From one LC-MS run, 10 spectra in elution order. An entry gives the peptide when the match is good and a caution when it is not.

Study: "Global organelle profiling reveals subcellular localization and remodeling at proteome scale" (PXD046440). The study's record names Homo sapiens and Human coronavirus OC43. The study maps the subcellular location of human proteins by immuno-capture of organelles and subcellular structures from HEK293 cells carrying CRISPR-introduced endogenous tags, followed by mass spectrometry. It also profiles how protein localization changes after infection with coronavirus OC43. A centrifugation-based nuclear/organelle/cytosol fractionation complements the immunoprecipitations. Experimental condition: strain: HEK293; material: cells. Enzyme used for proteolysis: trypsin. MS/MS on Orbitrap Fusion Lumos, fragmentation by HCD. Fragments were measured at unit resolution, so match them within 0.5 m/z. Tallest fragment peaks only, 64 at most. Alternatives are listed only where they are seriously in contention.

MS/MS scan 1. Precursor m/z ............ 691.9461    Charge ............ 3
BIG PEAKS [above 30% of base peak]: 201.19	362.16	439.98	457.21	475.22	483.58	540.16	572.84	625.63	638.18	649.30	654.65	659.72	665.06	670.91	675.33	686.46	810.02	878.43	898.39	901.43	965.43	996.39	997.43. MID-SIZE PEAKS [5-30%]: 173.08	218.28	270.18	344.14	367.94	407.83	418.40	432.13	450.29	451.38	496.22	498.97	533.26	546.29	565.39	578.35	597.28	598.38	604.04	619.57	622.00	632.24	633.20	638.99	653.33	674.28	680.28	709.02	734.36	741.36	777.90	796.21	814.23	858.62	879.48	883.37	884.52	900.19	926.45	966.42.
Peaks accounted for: 450.29 [y4]; 597.28 [y5 +M(+15.99)]; 734.36 [y6 +H]; 367.94 [y6²⁺]; 878.43 [y8 +GS]; 439.98 [y8²⁺]; 965.43 [y9 +S]; 483.58 [y9²⁺]; 858.62 [y15²⁺]; 572.84 [y15³⁺]; 625.63 [y17³⁺ +SA]; 654.65 [y18³⁺ +S]; 201.19 [b2 +LS]; 496.22 [b5 +SAH]; 996.39 [b9]; 498.97 [b9²⁺]; 670.91 [b13²⁺]; 900.19 [b17²⁺]; 270.18 [b3-H2O]; 898.39 [b9-H3PO4]; 546.29 [b10-H2O²⁺]; 578.35 [b12-H3PO4²⁺]; 622.00 [b13-H3PO4²⁺]; 173.08 [a2]; 659.72 [p-H3PO4³⁺]; 879.48 [y8 isotope]; 966.42 [y9 isotope]; 997.43 [b9 isotope]
Interpretation: LSSAHSMS(+79.97)DLSGSHM(+15.99)SSEK
Est. probability: 50%
Other contenders: LSSAHS(+79.97)MSDLSGSHM(+15.99)SSEK (35%); LSS(+79.97)AHSMSDLSGSHM(+15.99)SSEK (5%)
Measured neutral mass: 2072.816 Da

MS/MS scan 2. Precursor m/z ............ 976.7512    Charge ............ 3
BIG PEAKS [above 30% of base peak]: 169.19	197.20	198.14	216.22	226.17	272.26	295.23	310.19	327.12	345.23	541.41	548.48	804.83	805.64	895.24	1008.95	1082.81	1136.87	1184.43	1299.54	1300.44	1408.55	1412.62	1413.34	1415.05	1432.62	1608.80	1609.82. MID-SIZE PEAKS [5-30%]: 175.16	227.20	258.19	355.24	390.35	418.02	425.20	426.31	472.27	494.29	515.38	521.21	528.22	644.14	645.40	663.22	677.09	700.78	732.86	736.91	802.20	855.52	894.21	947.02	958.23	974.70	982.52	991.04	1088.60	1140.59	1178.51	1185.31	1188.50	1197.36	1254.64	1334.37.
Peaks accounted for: 175.16 [y1 +R]; 644.14 [y5]; 894.21 [y7 +YS]; 418.02 [b4]; 895.24 [b18²⁺]; 1188.50 [b11-H2O]; 1178.51 [y10-NH3 or a11]
Interpretation: MSAQESTPIM(+15.99)NGVTGPDGEDYSPWADR at M+1
Est. probability: 35%
Other contenders: MSAQESTPIM(+15.99)N(+0.98)GVTGPDGEDYSPWADR (20%); M(+15.99)SAQESTPIMNGVTGPDGEDYSPWADR at M+1 (5%)
Measured neutral mass: 2927.232 Da (M+1 peak)

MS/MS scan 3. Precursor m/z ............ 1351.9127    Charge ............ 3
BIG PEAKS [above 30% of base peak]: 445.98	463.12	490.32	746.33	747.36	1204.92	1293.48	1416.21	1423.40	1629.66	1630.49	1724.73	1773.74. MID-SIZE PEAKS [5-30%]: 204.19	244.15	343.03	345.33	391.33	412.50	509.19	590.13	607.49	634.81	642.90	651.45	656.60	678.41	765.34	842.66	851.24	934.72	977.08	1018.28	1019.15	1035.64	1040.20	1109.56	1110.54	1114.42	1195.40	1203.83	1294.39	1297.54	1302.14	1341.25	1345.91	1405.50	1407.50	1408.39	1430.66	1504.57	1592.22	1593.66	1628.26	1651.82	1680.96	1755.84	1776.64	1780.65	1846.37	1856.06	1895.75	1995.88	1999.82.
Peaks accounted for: 391.33 [y3 +MLK]; 746.33 [y6 +PEE]; 1035.64 [y8 +C(+57.02)E]; 1293.48 [y10 +EE]; 1995.88 [y16]; 1416.21 [y24²⁺]; 1629.66 [y28²⁺]; 244.15 [b2 +QD]; 345.33 [b3 +T]; 607.49 [b5 +YV]; 490.32 [b4-H2O or b9²⁺]; 1294.39 [y10 isotope]
Interpretation: QDTYVSTPSEIHSLSPGEQTEDDLEEEC(+57.02)EPEEMLK at M+2
Est. probability: 40%
Other contenders: Q(+0.98)DTYVSTPSEIHSLSPGEQTEDDLEEEC(+57.02)EPEEMLK at M+1 (25%); QDTYVSTPSEIHSLSPGEQ(+0.98)TEDDLEEEC(+57.02)EPEEMLK at M+1 (20%)
Measured neutral mass: 4052.716 Da (M+2 peak)

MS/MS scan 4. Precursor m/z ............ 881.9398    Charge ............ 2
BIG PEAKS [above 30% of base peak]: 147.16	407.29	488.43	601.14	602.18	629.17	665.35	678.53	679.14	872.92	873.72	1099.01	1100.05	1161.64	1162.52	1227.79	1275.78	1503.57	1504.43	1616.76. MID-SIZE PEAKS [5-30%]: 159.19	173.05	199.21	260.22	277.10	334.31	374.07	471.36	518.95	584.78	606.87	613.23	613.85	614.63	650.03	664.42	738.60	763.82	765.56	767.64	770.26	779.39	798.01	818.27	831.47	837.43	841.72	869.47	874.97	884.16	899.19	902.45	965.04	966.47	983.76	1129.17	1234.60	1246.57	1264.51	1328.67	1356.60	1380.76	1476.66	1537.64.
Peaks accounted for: 147.16 [y1 +K]; 260.22 [y2 +L]; 407.29 [y3 +F]; 665.35 [y5 +Q(+0.98)E]; 966.47 [y7 +WD]; 1162.52 [y9 +PV]; 1275.78 [y10 +I]; 488.43 [b4]; 601.14 [b5 +I]; 983.76 [b8 +PVW]; 1227.79 [b10 +DQ(+0.98)]; 1356.60 [b11 +E]; 679.14 [b11²⁺]; 1503.57 [b12 +F]; 1616.76 [b13 +L]; 471.36 [b4-NH3]; 779.39 [b7-H2O]; 1328.67 [a11]; 872.92 [p-H2O²⁺]; 159.19 [imm(W)]; 1504.43 [b12 isotope]
Interpretation: RTDDIPVWDQ(+0.98)EFLK
Est. probability: 90%
Other contenders: none
Calculated mass: 1761.8574 Da
Bond coverage: 9 of 13
Measured neutral mass: 1761.865 Da

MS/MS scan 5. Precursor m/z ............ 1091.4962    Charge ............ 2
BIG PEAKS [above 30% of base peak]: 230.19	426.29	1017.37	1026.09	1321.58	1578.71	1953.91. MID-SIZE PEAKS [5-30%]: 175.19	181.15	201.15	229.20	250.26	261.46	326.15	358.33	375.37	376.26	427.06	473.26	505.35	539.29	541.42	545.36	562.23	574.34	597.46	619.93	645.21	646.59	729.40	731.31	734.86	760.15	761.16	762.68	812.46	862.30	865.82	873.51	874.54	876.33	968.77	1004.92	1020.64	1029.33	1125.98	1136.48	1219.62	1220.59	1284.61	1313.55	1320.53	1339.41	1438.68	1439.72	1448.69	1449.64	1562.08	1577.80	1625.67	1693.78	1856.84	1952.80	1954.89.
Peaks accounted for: 175.19 [y1 +R]; 375.37 [y3 +EA]; 574.34 [y5 +AQ]; 645.21 [y6 +A]; 760.15 [y7 +D]; 873.51 [y8 +I]; 1020.64 [y9 +F]; 1219.62 [y11 +QA]; 1320.53 [y12 +T]; 1449.64 [y13 +Q(+0.98)]; 1578.71 [y14 +E]; 1693.78 [y15 +D]; 1856.84 [y16 +Y]; 1953.91 [y17 +P]; 1026.09 [y18²⁺ +P]; 229.20 [b2 +MP]; 326.15 [b3 +P]; 862.30 [b7]; 201.15 [a2]; 1954.89 [y17 isotope]
Interpretation: MPPYDEQ(+0.98)TQAFIDAAQEAR
Est. probability: 60%
Other contenders: MPPYDEQTQ(+0.98)AFIDAAQEAR (35%)
Measured neutral mass: 2180.978 Da

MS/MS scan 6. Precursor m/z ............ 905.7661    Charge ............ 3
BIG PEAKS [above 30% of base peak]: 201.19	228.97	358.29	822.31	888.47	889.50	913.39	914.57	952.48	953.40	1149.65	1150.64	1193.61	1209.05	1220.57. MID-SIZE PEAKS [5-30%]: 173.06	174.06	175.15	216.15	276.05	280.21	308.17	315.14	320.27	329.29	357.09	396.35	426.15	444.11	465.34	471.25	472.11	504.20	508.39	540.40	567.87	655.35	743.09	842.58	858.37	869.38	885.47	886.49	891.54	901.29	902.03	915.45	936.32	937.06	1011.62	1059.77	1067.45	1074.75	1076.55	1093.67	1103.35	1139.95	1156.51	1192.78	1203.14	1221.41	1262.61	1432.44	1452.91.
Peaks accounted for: 540.40 [y4]; 655.35 [y5 +D]; 952.48 [y8 +PSI]; 901.29 [y17²⁺]; 937.06 [y18²⁺ +A]; 842.58 [b8]; 913.39 [b9 +A]; 1220.57 [b12 +PPL]; 396.35 [b4-H2O]; 315.14 [a3]; 885.47 [a9]; 914.57 [b9 isotope]; 953.40 [y8 isotope]; 1221.41 [b12 isotope]
Interpretation: ARDAAEEVAPPLPMGASVPSIDSM(+15.99)MR at M+1
Est. probability: 45%
Other contenders: ARDAAEEVAPPLPMGASVPSIDSMM(+15.99)R at M+1 (40%)
Measured neutral mass: 2714.276 Da (M+1 peak)

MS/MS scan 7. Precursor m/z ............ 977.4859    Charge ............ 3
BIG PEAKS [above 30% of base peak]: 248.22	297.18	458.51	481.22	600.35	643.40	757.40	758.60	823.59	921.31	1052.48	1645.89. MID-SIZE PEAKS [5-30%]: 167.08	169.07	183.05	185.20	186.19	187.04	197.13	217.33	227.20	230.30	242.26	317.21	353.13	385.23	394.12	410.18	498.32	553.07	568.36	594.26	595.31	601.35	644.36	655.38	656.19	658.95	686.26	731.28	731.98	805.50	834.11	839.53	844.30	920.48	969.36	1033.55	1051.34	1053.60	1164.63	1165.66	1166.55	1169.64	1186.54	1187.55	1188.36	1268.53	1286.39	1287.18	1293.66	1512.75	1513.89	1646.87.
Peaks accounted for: 248.22 [y2 +TK]; 458.51 [y4 +PI]; 643.40 [y6 +GQ]; 921.31 [y8 +YN(+0.98)]; 1052.48 [y9 +M]; 1165.66 [y10 +I]; 1293.66 [y11 +Q]; 1645.89 [y15]; 823.59 [y15²⁺]; 1166.55 [y22²⁺]; 317.21 [b3 +MGQ]; 600.35 [b6 +LGL]; 1186.54 [b12]; 568.36 [y5-H2O]; 1169.64 [b12-NH3]; 601.35 [b6 isotope]; 1053.60 [y9 isotope]; 1646.87 [y15 isotope]
Interpretation: MGQLGLGNQTDAVPSPAQIMYN(+0.98)GQPITK
Est. probability: 65%
Other contenders: MGQLGLGNQTDAVPSPAQIMYNGQ(+0.98)PITK (10%); MGQLGLGNQTDAVPSPAQ(+0.98)IMYNGQPITK (10%)
Measured neutral mass: 2929.436 Da

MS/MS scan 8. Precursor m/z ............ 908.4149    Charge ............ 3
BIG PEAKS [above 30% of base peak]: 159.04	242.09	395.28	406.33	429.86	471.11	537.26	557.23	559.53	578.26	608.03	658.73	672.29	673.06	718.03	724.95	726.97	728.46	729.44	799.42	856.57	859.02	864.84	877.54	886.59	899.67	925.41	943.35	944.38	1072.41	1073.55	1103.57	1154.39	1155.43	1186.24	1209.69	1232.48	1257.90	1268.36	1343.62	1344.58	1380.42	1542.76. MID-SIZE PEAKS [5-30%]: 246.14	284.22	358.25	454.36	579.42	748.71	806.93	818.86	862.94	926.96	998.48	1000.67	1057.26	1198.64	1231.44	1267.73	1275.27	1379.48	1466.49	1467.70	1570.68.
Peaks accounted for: -
Interpretation: unassigned
Measured neutral mass: 2722.223 Da

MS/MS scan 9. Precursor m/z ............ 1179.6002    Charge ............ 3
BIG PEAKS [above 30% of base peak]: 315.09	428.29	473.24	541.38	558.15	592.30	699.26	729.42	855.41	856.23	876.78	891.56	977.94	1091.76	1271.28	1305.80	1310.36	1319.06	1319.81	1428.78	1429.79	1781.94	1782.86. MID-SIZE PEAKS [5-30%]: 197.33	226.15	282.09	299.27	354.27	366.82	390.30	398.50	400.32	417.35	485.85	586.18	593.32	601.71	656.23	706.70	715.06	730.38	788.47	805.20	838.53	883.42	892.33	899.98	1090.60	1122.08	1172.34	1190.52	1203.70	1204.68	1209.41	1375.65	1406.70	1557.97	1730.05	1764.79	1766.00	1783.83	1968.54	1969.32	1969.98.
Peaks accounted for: 592.30 [y5]; 729.42 [y6 +H]; 1090.60 [y9 +ITF]; 1203.70 [y10 +L]; 1428.78 [y12 +PQ]; 715.06 [y12²⁺]; 1781.94 [y16]; 891.56 [y16²⁺]; 1190.52 [y22²⁺]; 1319.06 [y24²⁺ +PC(+57.02)]; 1375.65 [y25²⁺ +L]; 299.27 [b3 +NSP]; 390.30 [y3-H2O]; 1310.36 [y24-H2O²⁺]; 282.09 [b3-NH3]; 593.32 [y5 isotope]; 730.38 [y6 isotope]; 1782.86 [y16 isotope]
Interpretation: NSPVFELLPC(+57.02)GIIQ(+0.98)GEPGAQPQLITFHPSFNK
Est. probability: 40%
Other contenders: NSPVFELLPC(+57.02)GIIQGEPGAQ(+0.98)PQLITFHPSFNK (20%); NSPVFELLPC(+57.02)GIIQGEPGAQPQ(+0.98)LITFHPSFNK (10%); NSPVFELLPC(+57.02)GIIQGEPGAQPQLITFHPSFNK at M+1 (10%)
Measured neutral mass: 3535.779 Da

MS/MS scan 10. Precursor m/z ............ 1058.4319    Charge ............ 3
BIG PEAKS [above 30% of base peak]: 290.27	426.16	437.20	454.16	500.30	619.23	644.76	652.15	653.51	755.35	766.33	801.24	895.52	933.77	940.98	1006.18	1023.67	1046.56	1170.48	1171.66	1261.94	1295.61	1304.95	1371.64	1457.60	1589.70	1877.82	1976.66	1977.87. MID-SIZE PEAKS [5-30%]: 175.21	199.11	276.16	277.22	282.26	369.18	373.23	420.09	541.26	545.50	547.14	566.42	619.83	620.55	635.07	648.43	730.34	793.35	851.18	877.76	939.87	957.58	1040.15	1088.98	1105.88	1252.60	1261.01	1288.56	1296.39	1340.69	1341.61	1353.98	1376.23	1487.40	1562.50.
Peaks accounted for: 175.21 [y1 +R]; 369.18 [y3 +GH]; 619.23 [y5 +YS]; 766.33 [y6 +F]; 895.52 [y7 +E]; 1023.67 [y8 +Q]; 1170.48 [y9 +F]; 1457.60 [y12 +SSL]; 1877.82 [y15 +C(+57.02)EM]; 939.87 [y15²⁺]; 1976.66 [y16 +V]; 1261.01 [y21²⁺]; 1304.95 [y22²⁺ +S]; 290.27 [b2 +C(+57.02)E]; 437.20 [b3 +M(+15.99)]; 652.15 [b5 +QS]; 1295.61 [b11]; 648.43 [b11²⁺]; 547.14 [b4-H2O]; 635.07 [b5-NH3]; 1171.66 [y9 isotope]
Interpretation: C(+57.02)EM(+15.99)QSPSSC(+57.02)LVC(+57.02)EMSSLFQEFYSGHR at M+1
Est. probability: 90%
Other contenders: C(+57.02)EM(+15.99)Q(+0.98)SPSSC(+57.02)LVC(+57.02)EMSSLFQEFYSGHR (5%)
Calculated mass: 3171.2864 Da
Bond coverage: 14 of 25
Measured neutral mass: 3172.274 Da (M+1 peak)